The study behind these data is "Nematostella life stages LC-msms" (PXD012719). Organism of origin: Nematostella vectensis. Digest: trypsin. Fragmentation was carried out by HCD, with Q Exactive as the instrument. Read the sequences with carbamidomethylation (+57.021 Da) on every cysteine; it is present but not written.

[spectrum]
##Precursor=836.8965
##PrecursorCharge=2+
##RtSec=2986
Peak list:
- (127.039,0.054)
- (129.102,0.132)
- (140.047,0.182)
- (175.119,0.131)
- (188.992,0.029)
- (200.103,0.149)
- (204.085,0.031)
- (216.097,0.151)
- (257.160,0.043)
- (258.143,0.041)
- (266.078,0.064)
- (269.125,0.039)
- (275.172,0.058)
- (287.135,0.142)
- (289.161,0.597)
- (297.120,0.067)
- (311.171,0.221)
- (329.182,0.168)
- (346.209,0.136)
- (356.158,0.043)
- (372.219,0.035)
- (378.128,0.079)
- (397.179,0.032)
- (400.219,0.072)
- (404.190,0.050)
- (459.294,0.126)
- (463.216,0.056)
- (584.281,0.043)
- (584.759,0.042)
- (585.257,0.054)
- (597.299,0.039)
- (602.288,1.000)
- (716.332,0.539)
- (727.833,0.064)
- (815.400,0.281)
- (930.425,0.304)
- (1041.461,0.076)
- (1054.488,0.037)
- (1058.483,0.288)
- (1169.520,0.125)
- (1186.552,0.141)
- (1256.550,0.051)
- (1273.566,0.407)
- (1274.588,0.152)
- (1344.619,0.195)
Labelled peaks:
175.119,y1
289.161,y2
404.190,y3
602.288,y5
716.332,y6
815.400,y7
930.425,y8
1058.483,y9
1186.552,y10
1273.566,y11
1344.619,y12
329.182,b3
400.219,b4
584.281,y5-H2O
585.257,y5-NH3
1041.461,y9-NH3
1169.520,y10-NH3
1256.550,y11-NH3
727.833,y13-H2O 2+
311.171,b3-H2O
597.299,b6-H2O
1054.488,b10-NH3
200.103,QA internal
216.097,SQ internal
269.125,SQA-H2O internal
287.135,SQA internal
Best hit: LSQASQQDVNPTDNR - 0.99
Mods: none
Elemental formula: C66H109N23O28
Monoisotopic mass: 1671.7812 Da
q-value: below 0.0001
Precursor neutral mass: 1671.778 Da